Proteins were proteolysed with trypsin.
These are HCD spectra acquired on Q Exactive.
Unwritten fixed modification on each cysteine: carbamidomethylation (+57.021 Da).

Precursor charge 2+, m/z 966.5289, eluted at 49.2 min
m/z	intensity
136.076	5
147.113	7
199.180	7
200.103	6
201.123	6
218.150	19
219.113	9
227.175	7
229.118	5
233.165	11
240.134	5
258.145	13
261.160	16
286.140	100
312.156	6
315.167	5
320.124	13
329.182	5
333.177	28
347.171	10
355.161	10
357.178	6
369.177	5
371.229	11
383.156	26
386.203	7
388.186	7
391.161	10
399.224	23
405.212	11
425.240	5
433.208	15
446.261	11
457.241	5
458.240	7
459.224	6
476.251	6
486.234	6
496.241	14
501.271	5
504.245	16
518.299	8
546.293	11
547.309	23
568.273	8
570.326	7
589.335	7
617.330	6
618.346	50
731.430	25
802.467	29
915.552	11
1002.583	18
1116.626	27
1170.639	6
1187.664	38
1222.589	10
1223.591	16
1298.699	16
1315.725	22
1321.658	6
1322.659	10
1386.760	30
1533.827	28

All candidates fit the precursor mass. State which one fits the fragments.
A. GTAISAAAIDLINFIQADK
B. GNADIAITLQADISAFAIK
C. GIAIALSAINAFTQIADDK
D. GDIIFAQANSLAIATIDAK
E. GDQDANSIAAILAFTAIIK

D = GDIIFAQANSLAIATIDAK.

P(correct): 99%
Identified fragments: y1 at 147.113 | y2 at 218.150 | y3 at 333.177 | y4 at 446.261 | y5 at 547.309 | y6 at 618.346 | y7 at 731.430 | y8 at 802.467 | y9 at 915.552 | y10 at 1002.583 | y11 at 1116.626 | y12 at 1187.664 | y13 at 1315.725 | y14 at 1386.760 | y15 at 1533.827 | b3 at 286.140 | b4 at 399.224 | b5 at 546.293 | b6 at 617.330 | y2-NH3 at 201.123 | y3-H2O at 315.167 | y12-NH3 at 1170.639 | y13-NH3 at 1298.699 | a3 at 258.145 | a4 at 371.229 | a5 at 518.299 | a6 at 589.335 | int II-CO at 199.180 | int AQ at 200.103 | int FA at 219.113 | int II at 227.175 | int DI at 229.118 | int IF-CO at 233.165 | int IF at 261.160 | int FAQ at 347.171 | int ANSL at 386.203